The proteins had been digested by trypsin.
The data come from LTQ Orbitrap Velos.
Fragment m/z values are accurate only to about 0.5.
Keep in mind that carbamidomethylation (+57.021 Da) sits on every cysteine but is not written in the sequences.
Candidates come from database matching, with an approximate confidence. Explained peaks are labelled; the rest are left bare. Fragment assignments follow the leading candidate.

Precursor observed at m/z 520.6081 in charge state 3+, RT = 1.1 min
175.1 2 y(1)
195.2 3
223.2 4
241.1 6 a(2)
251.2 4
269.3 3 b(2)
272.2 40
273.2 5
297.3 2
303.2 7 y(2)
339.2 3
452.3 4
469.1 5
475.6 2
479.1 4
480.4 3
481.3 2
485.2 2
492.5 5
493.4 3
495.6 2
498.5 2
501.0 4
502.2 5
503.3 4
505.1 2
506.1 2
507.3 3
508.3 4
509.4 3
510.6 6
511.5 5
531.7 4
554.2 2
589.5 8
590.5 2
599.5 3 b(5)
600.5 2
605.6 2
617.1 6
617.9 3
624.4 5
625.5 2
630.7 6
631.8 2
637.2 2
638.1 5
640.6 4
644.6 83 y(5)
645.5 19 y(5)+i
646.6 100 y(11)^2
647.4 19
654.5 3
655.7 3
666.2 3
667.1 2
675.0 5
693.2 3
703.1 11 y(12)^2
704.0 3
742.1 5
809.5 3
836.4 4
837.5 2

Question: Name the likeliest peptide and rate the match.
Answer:
* (+42.01)-LLNDTDMAIIDKR: fairly confident

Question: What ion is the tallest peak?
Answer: The peak at m/z 646.6 is assigned to y(11)^2, which represents the last 11 residues (NDTDMAIIDKR), charge 2+.

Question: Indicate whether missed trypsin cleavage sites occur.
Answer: Missed cleavage count: 1; located after K12.